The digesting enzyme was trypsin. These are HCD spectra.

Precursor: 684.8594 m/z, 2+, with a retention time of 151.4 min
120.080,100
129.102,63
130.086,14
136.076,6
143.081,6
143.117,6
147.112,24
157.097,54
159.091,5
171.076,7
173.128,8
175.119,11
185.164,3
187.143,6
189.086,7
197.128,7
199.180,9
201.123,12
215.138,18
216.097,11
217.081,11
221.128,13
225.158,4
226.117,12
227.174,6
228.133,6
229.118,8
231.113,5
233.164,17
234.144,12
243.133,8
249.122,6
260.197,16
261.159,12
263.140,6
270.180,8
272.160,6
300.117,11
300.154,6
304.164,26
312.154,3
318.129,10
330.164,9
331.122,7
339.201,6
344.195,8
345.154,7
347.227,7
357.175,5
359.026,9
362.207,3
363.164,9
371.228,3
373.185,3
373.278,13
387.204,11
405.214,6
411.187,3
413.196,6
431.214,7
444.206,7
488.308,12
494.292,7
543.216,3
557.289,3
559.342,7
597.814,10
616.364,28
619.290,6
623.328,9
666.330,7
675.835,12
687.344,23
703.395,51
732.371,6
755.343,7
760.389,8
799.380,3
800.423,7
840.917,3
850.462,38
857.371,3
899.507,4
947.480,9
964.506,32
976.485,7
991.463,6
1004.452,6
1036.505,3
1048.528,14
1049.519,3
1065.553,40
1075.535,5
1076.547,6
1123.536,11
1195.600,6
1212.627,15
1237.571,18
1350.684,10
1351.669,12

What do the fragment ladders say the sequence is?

Precursor m/z = 684.8594, charge = 2+, neutral mass = 1367.704 Da.

From a start of water plus a proton (19.018), the y ions read from the C-terminal end:
y1 147.112: +128.094 = K
y2 260.197: +113.085 = L/I
y3 373.278: +113.081 = L/I
y4 488.308: +115.030 = D
y5 559.342: +71.034 = A
y6 616.364: +57.022 = G
y7 703.395: +87.031 = S
y8 850.462: +147.067 = F
y9 964.506: +114.044 = N
y10 1065.553: +101.047 = T
y11 1212.627: +147.074 = F
The gap from the last y ion to the whole peptide (MH+) is 156.08, which corresponds to a gap that may be R, or G + V (this step gives no order)

Stepping through the b ions from the N-terminus, beginning from a proton (1.007):
b? 157.097: +156.090 = a gap that may be R, or G + V (this step gives no order)
b? 304.164: +147.067 = F
b? 405.214: +101.050 = T

Reading, N- to C-terminus: [gap 156.090]FTNFSGADLLK (unresolved stretches are given as masses). Leu and Ile weigh the same, so both are written L.

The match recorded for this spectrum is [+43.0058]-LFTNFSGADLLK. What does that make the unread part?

Gap 156.090 -> [+43.0058]-L (156.090)
The peptide's calculated mass is 1367.709 Da.

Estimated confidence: almost certain, 99%
Ions assigned: 120.080: immonium F, 129.102: a1, 130.086: y1-NH3, 147.112: y1, 157.097: b1, 199.180: LL-CO internal, 201.123: DL-CO internal, 216.097: TN internal, 221.128: FT-CO internal, 227.174: LL internal, 229.118: DL internal, 231.113: FT-H2O internal, 249.122: FT internal, 260.197: y2, 300.154: ADL internal, 304.164: b2, 331.122: SGAD internal, 345.154: FTN-H2O internal, 357.175: GADL internal, 363.164: FTN internal, 373.278: y3, 387.204: b3-H2O, 405.214: b3, 488.308: y4, 559.342: y5, 597.814: y11-H2O²⁺, 616.364: y6, 703.395: y7, 850.462: y8, 947.480: y9-NH3, 964.506: y9, 1048.528: y10-NH3, 1065.553: y10, 1195.600: y11-NH3, 1212.627: y11